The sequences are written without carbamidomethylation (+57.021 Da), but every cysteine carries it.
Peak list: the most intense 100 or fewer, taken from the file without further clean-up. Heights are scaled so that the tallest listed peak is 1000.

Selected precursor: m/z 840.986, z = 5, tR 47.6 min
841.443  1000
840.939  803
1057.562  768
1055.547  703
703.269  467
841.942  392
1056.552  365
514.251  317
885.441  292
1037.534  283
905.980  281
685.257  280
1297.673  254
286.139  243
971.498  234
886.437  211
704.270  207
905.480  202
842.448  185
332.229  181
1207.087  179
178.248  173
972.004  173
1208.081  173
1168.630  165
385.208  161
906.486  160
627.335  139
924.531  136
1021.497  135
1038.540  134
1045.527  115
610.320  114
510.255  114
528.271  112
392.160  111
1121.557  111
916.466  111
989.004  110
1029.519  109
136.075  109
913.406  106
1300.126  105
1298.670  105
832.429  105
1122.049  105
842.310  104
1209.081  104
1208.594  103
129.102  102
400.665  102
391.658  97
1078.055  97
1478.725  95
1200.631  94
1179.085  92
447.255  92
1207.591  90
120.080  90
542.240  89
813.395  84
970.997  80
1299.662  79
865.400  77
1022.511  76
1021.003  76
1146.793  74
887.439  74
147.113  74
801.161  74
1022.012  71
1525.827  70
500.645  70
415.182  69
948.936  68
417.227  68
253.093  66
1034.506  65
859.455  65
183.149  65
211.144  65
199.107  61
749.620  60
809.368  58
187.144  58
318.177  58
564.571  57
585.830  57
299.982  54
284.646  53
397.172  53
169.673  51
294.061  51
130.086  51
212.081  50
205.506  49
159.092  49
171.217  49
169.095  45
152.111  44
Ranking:
1. DHYEGTPLSTLNDCGQGNWDMPYRPTPLVFEYN(+0.98)GKK (85%)
2. another sequence or form (15%)
Mods: deamidation on N33
Monoisotopic mass: 4199.8993 Da
Intensity explained: 23%
Bonds covered: 12 of 35
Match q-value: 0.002
Residues whose order the peaks leave open: D1-H2, Y3-T6, S9-Q16, G17-N18, W19-D20, P22-E31, G34-K35
Fragment annotation:
147.113: y1
332.229: y3
447.255: y4
610.320: y5
905.480: y15 2+
970.997: y16 2+
1121.557: y18 2+
1207.087: y20 2+
253.093: b2
703.269: b6
400.665: b7 2+
913.406: b8
129.102: y1-H2O
130.086: y1-NH3
685.257: b6-H2O
391.658: b7-H2O 2+
542.240: b10-H2O 2+
417.227: internal PYR
120.080: F immonium
136.075: Y immonium
159.092: W immonium
704.270: b6 isotope
905.980: y15 2+ isotope
906.486: y15 2+ 2nd isotope
1207.591: y20 2+ isotope

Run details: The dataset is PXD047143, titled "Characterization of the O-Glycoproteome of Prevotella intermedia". The sample is from Prevotella intermedia ATCC 25611 = DSM 20706. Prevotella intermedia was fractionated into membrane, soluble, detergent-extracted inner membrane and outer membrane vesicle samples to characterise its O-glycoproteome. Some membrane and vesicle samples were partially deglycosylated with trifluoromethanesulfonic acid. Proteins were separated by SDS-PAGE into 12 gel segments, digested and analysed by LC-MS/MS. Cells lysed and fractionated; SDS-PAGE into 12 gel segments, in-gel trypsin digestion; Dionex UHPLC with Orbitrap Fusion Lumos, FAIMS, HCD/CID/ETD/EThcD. Recorded for this sample: strain: ATCC 25611. The protease used was trypsin. The spectra were recorded on Orbitrap Fusion Lumos.